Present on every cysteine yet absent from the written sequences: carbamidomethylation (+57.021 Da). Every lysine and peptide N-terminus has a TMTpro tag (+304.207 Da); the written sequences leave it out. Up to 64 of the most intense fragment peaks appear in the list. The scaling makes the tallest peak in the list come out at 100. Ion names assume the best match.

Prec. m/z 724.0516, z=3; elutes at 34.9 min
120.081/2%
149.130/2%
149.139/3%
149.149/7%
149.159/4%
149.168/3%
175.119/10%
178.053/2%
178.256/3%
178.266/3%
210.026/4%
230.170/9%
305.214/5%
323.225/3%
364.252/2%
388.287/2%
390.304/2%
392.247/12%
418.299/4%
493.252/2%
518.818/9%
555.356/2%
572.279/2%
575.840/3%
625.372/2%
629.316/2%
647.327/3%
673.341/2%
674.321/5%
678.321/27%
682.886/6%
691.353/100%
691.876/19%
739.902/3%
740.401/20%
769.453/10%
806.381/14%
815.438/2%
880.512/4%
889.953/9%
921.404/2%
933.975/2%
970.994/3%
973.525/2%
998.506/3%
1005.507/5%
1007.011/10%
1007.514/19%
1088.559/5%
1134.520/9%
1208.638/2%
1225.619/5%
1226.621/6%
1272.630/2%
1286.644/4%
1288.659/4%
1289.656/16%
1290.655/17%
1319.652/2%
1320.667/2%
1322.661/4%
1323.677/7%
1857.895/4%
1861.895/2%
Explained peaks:
y6	691.35
b8(2+)	740.40
y7	806.38
b1	392.25
y1	175.12
y10	1134.52
y13(2+)	889.95
b4(2+)	518.82
b7(2+)	682.89
cleaved tag	305.21
y6-17	674.32
b5(2+)	575.84
y6-18	673.34
b6(2+)	625.37
y8	921.40
internal PKDNVD	973.53
a1	364.25
y4	493.25
immonium F	120.08
Leading candidate: SPKDNVDDPTGNFR (very strong)
Modifications: only the fixed ones; Precursor error: +0.8 ppm; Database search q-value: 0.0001; Protein: Vesicular integral-membrane protein VIP36 (Lman2, Q9DBH5); Position in protein: 303-316; Observed mass: 2169.133 Da; Residues the ladder does not order: P2-D4, P9-T10, G11-F13

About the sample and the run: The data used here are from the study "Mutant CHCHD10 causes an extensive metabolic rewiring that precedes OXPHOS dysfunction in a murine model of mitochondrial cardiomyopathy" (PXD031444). The biological source of the sample is Mus musculus. Sample details: material: heart. Cleavage enzyme: trypsin. Instrument and fragmentation method: Orbitrap Fusion Lumos, HCD.